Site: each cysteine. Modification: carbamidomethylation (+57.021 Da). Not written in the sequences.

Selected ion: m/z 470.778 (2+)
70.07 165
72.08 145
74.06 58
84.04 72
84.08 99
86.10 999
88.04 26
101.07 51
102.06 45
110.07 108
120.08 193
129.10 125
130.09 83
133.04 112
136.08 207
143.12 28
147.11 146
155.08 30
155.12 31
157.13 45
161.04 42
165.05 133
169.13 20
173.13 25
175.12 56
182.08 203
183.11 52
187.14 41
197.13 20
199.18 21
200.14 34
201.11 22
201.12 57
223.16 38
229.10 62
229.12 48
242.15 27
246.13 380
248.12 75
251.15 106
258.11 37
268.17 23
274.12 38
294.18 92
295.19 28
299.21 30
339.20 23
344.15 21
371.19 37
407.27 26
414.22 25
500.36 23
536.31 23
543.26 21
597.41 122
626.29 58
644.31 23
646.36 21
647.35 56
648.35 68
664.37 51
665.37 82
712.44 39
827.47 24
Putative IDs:
1. LDDPVILR	more likely than not, 70%
2. IDDPVILR	less likely, 30%
The sequence fits with Ile and with Leu.
Precursor neutral mass: 939.541 Da
Peak identities for the leading candidate: imm(P) = 70.07 | imm(V) = 72.08 | imm(L/I) = 86.10 | imm(D) = 88.04 | y1 = 175.12 | a2 = 201.12 | b2 = 229.12 | y5^2+ = 299.21 | b3 = 344.15 | y4 = 500.36 | y5 = 597.41 | y6 = 712.44 | y7 = 827.47

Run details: organism=Giardia lamblia ATCC 50803. Experimental condition: material: trophozoite cells; medium: TYI-S-33; strain: WB-C6; genotype: parental, metronidazole sensitive. Enzyme used for proteolysis: trypsin. Fragmentation was carried out by HCD, with Q Exactive Plus as the instrument.